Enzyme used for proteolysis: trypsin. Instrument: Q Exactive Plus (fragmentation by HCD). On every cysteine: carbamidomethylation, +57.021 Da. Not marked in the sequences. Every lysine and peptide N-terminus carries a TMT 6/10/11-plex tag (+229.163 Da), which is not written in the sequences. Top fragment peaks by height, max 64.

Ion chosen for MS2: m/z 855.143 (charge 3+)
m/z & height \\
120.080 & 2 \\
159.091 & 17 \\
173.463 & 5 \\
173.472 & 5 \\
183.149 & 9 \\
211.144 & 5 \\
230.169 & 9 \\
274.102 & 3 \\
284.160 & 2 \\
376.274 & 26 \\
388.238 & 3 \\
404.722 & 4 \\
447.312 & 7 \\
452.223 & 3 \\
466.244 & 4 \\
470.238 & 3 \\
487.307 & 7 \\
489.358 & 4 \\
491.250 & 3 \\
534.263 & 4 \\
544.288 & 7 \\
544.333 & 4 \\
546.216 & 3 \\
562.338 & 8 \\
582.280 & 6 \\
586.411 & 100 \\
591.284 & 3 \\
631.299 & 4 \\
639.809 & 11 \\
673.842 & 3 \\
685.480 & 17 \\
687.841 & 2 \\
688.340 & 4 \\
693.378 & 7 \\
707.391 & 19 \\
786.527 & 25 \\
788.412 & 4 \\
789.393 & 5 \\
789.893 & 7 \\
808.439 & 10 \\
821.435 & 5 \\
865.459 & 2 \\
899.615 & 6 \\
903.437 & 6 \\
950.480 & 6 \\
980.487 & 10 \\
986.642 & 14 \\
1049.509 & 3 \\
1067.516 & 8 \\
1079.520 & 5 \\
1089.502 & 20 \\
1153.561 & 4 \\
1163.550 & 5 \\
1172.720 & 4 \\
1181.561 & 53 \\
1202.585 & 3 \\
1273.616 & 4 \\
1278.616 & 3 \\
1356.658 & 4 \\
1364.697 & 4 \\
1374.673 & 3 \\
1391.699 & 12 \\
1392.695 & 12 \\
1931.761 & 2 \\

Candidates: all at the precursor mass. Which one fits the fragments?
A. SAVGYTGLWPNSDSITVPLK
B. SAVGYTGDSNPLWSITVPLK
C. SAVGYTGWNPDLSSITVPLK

B, which is SAVGYTGDSNPLWSITVPLK.

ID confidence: 99%
Fragment assignments: y3+ (586.41); b10+ (1181.56); y1+ (376.27); y5+ (786.53); b5+ (707.39); immonium W (159.09); y4+ (685.48); y7+ (986.64); b12+ isotope (1392.70); b12+ (1391.70); b8+ (980.49); b6+ (808.44); whole tag (230.17); int PL-CO (183.15); b9+ (1067.52); b3+ (487.31); y6+ (899.62); b10-H2O+ (1163.55); int PL (211.14); y2+ (489.36); y8+ (1172.72); b4+ (544.33); a10+ (1153.56); b11+ (1278.62); b2+ (388.24); b9-H2O+ (1049.51); int TGD (274.10); b12-NH3+ (1374.67); b7+ (865.46)